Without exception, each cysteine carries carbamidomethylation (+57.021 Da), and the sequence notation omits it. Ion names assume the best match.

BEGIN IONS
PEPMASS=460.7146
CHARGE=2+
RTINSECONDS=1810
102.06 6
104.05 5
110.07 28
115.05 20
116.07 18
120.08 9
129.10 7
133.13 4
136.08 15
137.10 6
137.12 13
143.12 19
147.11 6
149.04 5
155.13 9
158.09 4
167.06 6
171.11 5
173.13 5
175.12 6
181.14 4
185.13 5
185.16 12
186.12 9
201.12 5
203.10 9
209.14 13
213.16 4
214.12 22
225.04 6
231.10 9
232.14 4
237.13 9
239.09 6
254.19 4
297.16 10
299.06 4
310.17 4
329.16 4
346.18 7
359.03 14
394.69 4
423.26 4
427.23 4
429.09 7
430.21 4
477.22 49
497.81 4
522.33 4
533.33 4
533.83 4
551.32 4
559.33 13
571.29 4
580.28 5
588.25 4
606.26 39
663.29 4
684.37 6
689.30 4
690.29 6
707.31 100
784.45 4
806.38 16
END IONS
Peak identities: immonium E (102.06), immonium M (104.05), b1 (115.05), y1-17 (158.09), internal VT-28 (173.13), y1 (175.12), a2 (186.12), internal VT (201.12), internal TE-28 (203.10), b2 (214.12), internal TE (231.10), y2 (232.14), b3-18 (297.16), y3-17 (329.16), y3 (346.18), y7-18^2+ (394.69), y4 (477.22), y5-18 (588.25), y5 (606.26), b6 (689.30), y6-17 (690.29), y6 (707.31), y7 (806.38)
Putative peptide: [Carbamyl]-AVTEMNGR
Est. probability: 0.99
PTMs: carbamylation on the N-terminus | Elemental formula: C35H61N13O14S | Calculated monoisotopic mass: 919.4182 Da | Bond coverage: 7 of 7 | Neutral mass: 919.415 Da

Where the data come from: Origin (species): Homo sapiens. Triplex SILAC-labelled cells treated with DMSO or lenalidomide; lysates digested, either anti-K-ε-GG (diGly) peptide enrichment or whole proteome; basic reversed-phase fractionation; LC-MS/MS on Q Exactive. Recorded for this sample: extract: whole proteome; method: triplex SILAC (light/medium/heavy), basic reversed-phase fractionation, Q Exactive; silac mix: light lenalidomide 1 uM, medium lenalidomide 10 uM, heavy DMSO; fraction: 08. Proteolysis: trypsin. Fragment ions were generated by HCD.